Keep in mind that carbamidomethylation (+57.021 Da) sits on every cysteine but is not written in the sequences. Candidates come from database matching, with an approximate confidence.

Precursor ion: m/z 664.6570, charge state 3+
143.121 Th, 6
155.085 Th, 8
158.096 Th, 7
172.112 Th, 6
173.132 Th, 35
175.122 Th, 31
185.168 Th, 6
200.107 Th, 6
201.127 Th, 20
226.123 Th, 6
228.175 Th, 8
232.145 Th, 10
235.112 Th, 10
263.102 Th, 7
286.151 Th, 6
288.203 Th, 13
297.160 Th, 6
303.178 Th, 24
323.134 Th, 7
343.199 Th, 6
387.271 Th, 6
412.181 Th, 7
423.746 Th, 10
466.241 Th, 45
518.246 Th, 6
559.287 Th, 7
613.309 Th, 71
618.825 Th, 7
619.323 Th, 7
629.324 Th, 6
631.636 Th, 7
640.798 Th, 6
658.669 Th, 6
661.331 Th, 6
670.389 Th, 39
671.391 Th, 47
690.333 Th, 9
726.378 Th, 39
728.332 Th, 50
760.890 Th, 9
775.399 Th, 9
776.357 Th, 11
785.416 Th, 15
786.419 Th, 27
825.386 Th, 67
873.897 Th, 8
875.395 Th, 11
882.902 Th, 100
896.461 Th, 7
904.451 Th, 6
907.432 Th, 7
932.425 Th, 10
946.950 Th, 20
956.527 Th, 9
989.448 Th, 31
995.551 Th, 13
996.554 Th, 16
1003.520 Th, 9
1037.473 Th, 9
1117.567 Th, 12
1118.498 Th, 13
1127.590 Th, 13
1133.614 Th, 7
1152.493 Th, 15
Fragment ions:
y2+: 232.145
y3+: 303.178
y4+: 466.241
y5+: 613.309
y6+: 728.332
y7+: 875.395
y8+: 932.425
y9+: 989.448
y10+: 1118.498
y14++: 825.386
y15++: 882.902
y16++: 946.950
y16+++: 631.636
b2+: 228.175
b3+: 343.199
b6+: 775.399
b8+: 1003.520
b10+: 1117.567
b10++: 559.287
b12++: 690.333
y3-NH3+: 286.151
y15-H2O++: 873.897
int(DF): 263.102
Peptide: VKDFREVEGGFDFYAGR
Certainty: 99%
Not ruled out: n/a
Modified residues: none
Molecular formula: C91H130N24O27
Bonds covered: 13 of 16
Protein match: NADP(+)-dependent formate dehydrogenase subunit beta (fdhB, P77907)
Residues: 666-682
Taxon: Moorella thermoacetica
Precursor neutral mass: 1990.949 Da
Residues the ladder does not order: F4-E6, G16-R17

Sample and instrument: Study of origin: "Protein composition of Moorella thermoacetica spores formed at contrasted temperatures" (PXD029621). Sampled organism(s): Moorella thermoacetica ATCC 39073. Sample conditions: strain: ATCC 39073; material: spores; treatment: sporulation at 55 °C; medium: meat liver agar; extract: total spore protein extract. The peptides result from digestion with trypsin. Fragmentation by HCD; spectra measured on Exactive Plus.